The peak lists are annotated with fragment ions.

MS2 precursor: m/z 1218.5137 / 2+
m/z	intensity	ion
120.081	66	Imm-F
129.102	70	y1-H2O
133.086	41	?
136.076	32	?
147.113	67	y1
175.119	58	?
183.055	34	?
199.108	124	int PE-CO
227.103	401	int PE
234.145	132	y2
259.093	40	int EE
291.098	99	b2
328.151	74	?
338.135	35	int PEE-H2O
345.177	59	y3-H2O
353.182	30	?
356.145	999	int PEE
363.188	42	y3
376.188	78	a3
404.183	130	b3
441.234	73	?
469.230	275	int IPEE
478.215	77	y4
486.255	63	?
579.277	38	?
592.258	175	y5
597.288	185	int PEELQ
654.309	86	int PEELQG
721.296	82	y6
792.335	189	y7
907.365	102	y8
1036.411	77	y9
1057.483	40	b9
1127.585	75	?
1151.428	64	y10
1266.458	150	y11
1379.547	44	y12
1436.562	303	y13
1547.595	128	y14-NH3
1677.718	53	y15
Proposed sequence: (fo)-FDIPEELQGIDDEDAENDESK
Assignment confidence: more likely than not
Lower-ranked matches: none

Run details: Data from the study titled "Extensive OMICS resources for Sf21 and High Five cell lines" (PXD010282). Species in the dataset: Spodoptera frugiperda and Trichoplusia ni. The peptides result from digestion with trypsin. Where isotope peaks gave a fragment's charge, it was converted to its singly charged m/z.